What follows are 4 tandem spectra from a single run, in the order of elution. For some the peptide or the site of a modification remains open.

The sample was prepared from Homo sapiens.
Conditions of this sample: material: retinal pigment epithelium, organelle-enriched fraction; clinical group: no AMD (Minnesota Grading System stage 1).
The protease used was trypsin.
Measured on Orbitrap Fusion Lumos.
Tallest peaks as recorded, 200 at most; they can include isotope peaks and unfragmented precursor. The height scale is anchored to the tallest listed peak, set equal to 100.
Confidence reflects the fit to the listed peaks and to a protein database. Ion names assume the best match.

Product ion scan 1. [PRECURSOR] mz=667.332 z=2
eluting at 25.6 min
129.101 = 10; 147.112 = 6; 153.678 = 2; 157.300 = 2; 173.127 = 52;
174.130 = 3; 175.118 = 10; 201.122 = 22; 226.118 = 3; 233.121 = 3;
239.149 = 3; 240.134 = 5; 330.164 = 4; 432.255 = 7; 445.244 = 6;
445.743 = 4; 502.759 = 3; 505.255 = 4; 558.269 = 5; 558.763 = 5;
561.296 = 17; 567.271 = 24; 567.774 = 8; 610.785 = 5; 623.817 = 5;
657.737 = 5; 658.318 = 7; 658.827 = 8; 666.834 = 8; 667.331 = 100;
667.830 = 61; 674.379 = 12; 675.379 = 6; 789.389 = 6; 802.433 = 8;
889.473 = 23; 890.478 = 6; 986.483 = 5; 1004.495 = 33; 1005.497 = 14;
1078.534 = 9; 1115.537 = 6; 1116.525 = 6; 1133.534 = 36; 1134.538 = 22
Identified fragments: 173.127 a2, 174.130 a2 13C, 175.118 y1, 201.122 b2, 330.164 b3, 432.255 y3, 558.269 y9-18^2+, 558.763 y9-17^2+, 561.296 y4, 567.271 y9^2+, 567.774 y9^2+ 13C, 623.817 y10^2+, 658.318 parent-18^2+, 667.331 parent^2+, 667.830 parent^2+ 13C, 674.379 y5, 675.379 y5 13C, 802.433 y6, 889.473 y7, 890.478 y7 13C, 986.483 y8-18, 1004.495 y8, 1005.497 y8 13C, 1115.537 y9-18, 1133.534 y9, 1134.538 y9 13C
Peptide call: SLEDSQIEKER (confident)
Protein match: Cytochrome b-c1 complex subunit 1, mitochondrial (UQCRC1, P31930) | Protein positions: 155-165 | Termini: one end was not made by the enzyme

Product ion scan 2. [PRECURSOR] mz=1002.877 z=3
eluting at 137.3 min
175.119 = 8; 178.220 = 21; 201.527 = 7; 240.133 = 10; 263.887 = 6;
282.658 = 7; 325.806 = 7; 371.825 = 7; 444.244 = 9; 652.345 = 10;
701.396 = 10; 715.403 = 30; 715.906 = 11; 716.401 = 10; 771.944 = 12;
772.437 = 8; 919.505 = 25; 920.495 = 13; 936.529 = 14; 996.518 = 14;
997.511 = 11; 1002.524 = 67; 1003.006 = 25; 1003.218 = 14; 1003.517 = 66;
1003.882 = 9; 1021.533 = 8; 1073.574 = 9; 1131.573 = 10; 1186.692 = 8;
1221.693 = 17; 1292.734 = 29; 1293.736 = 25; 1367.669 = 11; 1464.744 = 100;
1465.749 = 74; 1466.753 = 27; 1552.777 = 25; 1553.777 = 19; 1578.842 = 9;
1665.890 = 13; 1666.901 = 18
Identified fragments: 444.244 y4, 652.345 y6, 715.403 b13^2+, 715.906 b13^2+ 13C, 716.401 b13^2+ 13C2, 771.944 b14^2+, 919.505 y9, 920.495 b17^2+, 936.529 b8, 1221.693 b11, 1292.734 b12, 1293.736 b12 13C, 1367.669 y13, 1464.744 y14, 1465.749 y14 13C, 1466.753 y14 13C2
Peptide call: LLSHC[Carbamidomethyl]LLVTLAAHLPAEFTPAVHASLD[Dehydrated]K (doubtful) or LLSHC[Carbamidomethyl]LLVTLAAHLPAEFTPAVHAS[Dehydrated]LDK (doubtful)

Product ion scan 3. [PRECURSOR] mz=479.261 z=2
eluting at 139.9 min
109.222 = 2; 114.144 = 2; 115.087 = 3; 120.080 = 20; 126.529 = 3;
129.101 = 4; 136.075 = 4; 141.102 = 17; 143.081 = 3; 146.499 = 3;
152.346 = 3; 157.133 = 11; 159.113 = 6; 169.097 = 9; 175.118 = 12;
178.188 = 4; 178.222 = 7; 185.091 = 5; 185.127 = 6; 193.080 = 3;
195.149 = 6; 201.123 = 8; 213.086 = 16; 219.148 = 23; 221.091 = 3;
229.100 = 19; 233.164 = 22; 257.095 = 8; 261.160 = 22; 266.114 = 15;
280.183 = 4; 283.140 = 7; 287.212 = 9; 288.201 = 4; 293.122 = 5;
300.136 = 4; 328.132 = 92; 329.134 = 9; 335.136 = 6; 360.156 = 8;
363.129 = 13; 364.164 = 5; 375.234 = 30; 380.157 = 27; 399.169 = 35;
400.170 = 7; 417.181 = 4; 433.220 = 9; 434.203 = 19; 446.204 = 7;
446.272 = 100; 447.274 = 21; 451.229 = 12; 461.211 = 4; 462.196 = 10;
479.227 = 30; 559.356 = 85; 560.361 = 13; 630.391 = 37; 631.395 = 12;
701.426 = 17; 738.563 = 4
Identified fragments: 115.087 int(AA-28), 143.081 int(AA), 157.133 int(LA-28), 175.118 y1, 185.127 int(LA), 201.123 int(SL), 229.100 a2, 257.095 b2, 280.183 y5^2+, 288.201 y2, 300.136 a3, 328.132 b3, 329.134 b3 13C, 375.234 y3, 399.169 b4, 400.170 b4 13C, 446.272 y4, 447.274 y4 13C, 559.356 y5, 560.361 y5 13C, 630.391 y6, 631.395 y6 13C, 701.426 y7
Peptide call: C[Pyro-carbamidomethyl]LAALASLR (leaning)

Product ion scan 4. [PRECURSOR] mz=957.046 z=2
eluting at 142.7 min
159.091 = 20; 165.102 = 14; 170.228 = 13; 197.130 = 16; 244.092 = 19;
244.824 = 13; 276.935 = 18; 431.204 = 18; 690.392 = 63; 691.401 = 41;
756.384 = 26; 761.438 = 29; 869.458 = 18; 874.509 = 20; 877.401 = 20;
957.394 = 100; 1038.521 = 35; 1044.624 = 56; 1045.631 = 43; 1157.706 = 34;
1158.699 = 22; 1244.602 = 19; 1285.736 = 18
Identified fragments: 159.091 immonium W, 244.092 int(NE), 431.204 int(PFW), 690.392 y5, 691.401 y5 13C, 756.384 b7, 761.438 y6, 869.458 b8, 874.509 y7, 1044.624 y9, 1045.631 y9 13C, 1157.706 y10, 1285.736 y11
Peptide call: IGLNETQLGIIAPFWLK (fairly confident)
Protein match: Enoyl-CoA delta isomerase 1, mitochondrial (ECI1, P42126) | Protein positions: 174-190 | Termini: one end was not made by the enzyme